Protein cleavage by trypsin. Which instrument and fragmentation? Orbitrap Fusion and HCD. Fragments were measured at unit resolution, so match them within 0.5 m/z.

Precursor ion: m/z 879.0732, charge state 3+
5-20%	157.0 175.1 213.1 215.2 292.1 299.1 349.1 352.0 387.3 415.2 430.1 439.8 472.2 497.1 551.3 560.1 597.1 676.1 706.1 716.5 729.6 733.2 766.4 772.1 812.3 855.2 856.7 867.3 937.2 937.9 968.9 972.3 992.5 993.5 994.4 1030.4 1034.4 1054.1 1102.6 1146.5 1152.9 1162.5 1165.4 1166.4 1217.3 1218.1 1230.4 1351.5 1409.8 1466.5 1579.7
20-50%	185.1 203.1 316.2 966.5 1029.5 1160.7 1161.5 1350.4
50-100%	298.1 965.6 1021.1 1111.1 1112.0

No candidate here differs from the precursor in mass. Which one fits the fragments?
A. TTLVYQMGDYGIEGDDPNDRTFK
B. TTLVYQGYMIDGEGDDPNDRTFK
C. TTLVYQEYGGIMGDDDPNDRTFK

Select B (TTLVYQGYMIDGEGDDPNDRTFK). How many b and y ions does each candidate match? 12 for A, 17 for B and 12 for C.

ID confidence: very strong, 99%
What each peak is: a2 = 175.1 | b2-H2O = 185.1 | b2 = 203.1 | b3-H2O = 298.1 | b3 = 316.2 | a4 = 387.3 | b4 = 415.2 | y4 = 551.3 | y12^2+ = 676.1 | y13^2+ = 733.2 | y15^2+ = 855.2 | y16^2+ = 937.2 | y17^2+ = 965.6 | y8 = 992.5 | y18^2+ = 1029.5 | b19-H2O^2+ or b19-NH3^2+ = 1034.4 | y19^2+ = 1111.1 | y10-H2O = 1146.5 | y20^2+ = 1160.7 | y21^2+ = 1217.3 | y12 = 1350.4 | y12 M+1 = 1351.5